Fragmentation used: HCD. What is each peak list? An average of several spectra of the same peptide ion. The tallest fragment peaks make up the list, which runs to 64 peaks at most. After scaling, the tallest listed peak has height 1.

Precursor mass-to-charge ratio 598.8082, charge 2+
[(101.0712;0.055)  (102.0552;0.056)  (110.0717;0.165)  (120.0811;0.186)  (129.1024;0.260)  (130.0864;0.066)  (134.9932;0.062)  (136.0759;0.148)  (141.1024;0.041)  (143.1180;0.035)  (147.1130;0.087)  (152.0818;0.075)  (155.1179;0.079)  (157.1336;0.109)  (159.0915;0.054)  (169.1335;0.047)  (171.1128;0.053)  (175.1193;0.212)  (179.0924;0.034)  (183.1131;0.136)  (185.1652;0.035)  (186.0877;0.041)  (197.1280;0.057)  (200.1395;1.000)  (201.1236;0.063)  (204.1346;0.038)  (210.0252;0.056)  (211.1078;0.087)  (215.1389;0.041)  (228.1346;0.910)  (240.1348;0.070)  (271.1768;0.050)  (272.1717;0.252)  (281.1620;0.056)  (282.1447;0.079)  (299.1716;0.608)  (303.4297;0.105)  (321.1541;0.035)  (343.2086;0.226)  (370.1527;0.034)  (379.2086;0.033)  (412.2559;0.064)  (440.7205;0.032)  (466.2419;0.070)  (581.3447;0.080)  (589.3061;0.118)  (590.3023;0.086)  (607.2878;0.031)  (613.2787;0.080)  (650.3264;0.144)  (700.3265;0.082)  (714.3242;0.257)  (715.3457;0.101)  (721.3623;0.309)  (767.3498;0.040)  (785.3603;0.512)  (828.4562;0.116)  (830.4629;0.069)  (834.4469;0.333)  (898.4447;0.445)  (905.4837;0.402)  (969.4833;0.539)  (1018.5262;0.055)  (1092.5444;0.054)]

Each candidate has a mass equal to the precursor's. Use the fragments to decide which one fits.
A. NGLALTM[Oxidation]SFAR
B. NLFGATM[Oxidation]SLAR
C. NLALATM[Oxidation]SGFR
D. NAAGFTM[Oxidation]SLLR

Option C, NLALATM[Oxidation]SGFR.

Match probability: 0.99
Identified fragments: 175.1193 y1 | 379.2086 y3 | 466.2419 y4 | 613.2787 y5 | 714.3242 y6 | 785.3603 y7 | 898.4447 y8 | 969.4833 y9 | 228.1346 b2 | 299.1716 b3 | 412.2559 b4 | 650.3264 y6-CH4SO | 721.3623 y7-CH4SO | 767.3498 y7-H2O | 834.4469 y8-CH4SO | 440.7205 y8-H2O(2+) | 905.4837 y9-CH4SO | 211.1078 b2-NH3 | 281.1620 b3-H2O | 282.1447 b3-NH3 | 200.1395 a2 | 271.1768 a3 | 120.0811 imm(F)